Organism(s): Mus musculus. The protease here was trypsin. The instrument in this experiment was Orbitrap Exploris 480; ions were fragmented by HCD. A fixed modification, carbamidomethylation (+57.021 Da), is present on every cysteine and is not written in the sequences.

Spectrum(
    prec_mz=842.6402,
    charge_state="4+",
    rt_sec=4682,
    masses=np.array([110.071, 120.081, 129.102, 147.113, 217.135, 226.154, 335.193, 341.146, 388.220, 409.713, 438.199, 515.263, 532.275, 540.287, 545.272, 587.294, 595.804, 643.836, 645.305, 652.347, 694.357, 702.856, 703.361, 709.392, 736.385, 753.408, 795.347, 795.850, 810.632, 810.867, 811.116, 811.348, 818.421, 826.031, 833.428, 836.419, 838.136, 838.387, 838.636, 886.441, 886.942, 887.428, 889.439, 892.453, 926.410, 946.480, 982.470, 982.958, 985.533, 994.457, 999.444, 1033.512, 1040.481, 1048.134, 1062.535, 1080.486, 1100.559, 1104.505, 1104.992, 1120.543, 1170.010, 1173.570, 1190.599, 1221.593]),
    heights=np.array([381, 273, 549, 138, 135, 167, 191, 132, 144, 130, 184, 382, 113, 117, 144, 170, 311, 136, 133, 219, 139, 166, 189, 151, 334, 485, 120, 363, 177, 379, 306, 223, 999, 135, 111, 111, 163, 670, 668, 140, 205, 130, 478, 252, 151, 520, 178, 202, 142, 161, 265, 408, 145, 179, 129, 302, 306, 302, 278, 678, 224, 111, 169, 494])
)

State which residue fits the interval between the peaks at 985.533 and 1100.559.
The residue mass of aspartate (D) is 115.027, which matches the gap of 115.026.

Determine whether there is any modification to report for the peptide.
Yes. Mods: deamidation on N5.

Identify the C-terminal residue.
Lysine, symbol K.

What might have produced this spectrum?
KPFGN[+0.9840]SLFHMEDGEPYCEKDYINLFSTK
Reliability: 95%

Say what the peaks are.
110.071: imm(H)
120.081: imm(F)
129.102: y(1)-H2O
147.113: y(1)
226.154: b(2)
335.193: y(3)
515.263: b(9)++
545.272: b(5)
645.305: b(11)++
709.392: y(6)
795.850: b(14)++
826.031: y(20)+++
838.136: prec-H2O++++
838.387: prec-NH3++++
838.636: prec-NH3++++ isotope
889.439: y(14)++
892.453: b(8)
982.470: y(16)++
985.533: y(8)
1048.134: y(26)+++
1080.486: y(27)+++
1100.559: y(9)
1104.505: y(18)++
1170.010: y(19)++

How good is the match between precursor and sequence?
The theoretical m/z is 842.6376, which gives an error of +3.1 ppm.

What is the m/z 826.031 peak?
You are looking at y(20)+++ at m/z 826.031, which corresponds to the last 20 residues (HMEDGEPYCEKDYINLFSTK), charge 3+.

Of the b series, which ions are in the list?
b2, b5, b8, b9, b11 and b14.

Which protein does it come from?
LIM domain-binding protein 3 (Ldb3, Q9JKS4), residues 637 to 664.